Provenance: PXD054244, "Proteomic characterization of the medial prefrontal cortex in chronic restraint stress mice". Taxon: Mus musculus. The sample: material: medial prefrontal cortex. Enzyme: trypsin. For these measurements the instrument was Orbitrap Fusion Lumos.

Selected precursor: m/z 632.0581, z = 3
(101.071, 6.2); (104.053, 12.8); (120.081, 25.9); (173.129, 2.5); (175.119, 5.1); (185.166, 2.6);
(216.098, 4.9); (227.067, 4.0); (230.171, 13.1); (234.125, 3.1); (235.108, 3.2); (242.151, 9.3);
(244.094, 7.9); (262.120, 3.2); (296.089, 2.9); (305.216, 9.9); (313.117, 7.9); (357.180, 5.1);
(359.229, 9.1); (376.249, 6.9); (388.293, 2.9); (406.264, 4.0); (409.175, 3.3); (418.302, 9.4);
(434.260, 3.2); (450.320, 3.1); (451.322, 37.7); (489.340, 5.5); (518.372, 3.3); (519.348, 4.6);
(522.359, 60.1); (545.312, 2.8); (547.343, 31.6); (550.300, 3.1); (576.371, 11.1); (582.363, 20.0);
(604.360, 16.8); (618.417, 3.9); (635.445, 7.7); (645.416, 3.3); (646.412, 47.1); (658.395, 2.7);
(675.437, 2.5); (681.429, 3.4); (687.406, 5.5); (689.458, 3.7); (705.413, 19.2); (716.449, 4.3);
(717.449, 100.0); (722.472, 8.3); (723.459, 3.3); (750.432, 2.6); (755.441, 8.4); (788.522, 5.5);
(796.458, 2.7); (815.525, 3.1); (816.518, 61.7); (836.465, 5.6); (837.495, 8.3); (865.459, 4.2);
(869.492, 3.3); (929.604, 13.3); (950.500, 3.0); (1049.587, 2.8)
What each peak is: 451.322 (y_1), 522.359 (y_2), 635.445 (y_3), 722.472 (y_4), 837.495 (y_5), 418.302 (b_1), 547.343 (b_2), 646.412 (b_3), 717.449 (b_4), 816.518 (b_5), 929.604 (b_6), 519.348 (a_2), 618.417 (a_3), 689.458 (a_4), 788.522 (a_5), 216.098 (internal QD-CO), 242.151 (internal LQ), 244.094 (internal QD), 357.180 (internal LQD), 101.071 (imm(Q)), 305.216 (tag ion)
Potential peptides: {"[+304.2071]-LEVAVLQDSIAK[+304.2071]": "firm, 99%"}
Theoretical neutral mass: 1893.1432 Da
Precursor error: +4.9 ppm
Explained intensity: 63%
Cleavages seen: 11 of 11
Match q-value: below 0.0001
Protein: Proline dehydrogenase 1, mitochondrial (Prodh, Q9WU79)
Position in protein: 276-287
Residues the ladder does not order: none
Another precursor seems to contribute: [+304.2071]-ALDTMNFDVMK[+304.2071] (3+), giving 489.340 (b_2), 582.363 (y_2), 681.429 (y_3), 705.413 (b_4), 796.458 (y_4), 950.500 (b_6)